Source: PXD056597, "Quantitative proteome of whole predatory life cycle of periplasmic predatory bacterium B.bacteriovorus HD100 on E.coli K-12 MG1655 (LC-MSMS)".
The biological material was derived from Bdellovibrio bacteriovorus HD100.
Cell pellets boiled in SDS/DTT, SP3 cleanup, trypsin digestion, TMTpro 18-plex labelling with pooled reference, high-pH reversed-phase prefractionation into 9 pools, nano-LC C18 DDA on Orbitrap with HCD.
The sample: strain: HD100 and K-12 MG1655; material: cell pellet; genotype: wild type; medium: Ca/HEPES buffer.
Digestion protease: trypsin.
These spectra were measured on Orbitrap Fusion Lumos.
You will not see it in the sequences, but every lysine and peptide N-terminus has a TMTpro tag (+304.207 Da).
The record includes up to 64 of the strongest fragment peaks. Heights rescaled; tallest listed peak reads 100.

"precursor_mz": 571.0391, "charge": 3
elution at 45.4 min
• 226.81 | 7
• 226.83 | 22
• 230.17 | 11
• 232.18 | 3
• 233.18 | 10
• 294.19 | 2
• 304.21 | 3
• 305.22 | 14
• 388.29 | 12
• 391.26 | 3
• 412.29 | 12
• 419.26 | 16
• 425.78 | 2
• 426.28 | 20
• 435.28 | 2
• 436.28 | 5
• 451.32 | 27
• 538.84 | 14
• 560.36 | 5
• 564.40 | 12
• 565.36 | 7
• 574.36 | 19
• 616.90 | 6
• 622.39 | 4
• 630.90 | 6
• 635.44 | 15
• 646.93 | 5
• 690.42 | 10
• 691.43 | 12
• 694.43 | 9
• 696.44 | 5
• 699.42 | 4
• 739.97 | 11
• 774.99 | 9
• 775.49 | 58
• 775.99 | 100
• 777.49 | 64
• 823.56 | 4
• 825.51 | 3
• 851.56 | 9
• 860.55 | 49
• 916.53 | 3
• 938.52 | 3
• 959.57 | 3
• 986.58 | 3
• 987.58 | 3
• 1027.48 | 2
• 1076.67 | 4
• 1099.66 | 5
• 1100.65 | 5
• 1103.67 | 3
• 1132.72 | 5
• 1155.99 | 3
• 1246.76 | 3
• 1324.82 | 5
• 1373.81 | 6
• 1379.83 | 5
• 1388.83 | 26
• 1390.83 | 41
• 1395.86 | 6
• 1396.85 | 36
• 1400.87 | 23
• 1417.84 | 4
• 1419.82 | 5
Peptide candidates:
#1 NKPQALK (near certain)
PTMs: only the fixed ones
Mass error: -1.1 ppm
Explained intensity: 28%
Cleavages seen: 5 of 6
Taxon: Bdellovibrio bacteriovorus
Observed mass: 1710.095 Da
Fragment matches:
intact tag 305.22
a1 391.26
b1 419.26
b2++ 426.28
y1 451.32
b4++ 538.84
y2 564.40
precursor-NH3+++ 565.36
b5++ 574.36
b6++ 630.90
y3 635.44
y6++ 646.93
a2 823.56
b2 851.56
y5 860.55
b4 1076.67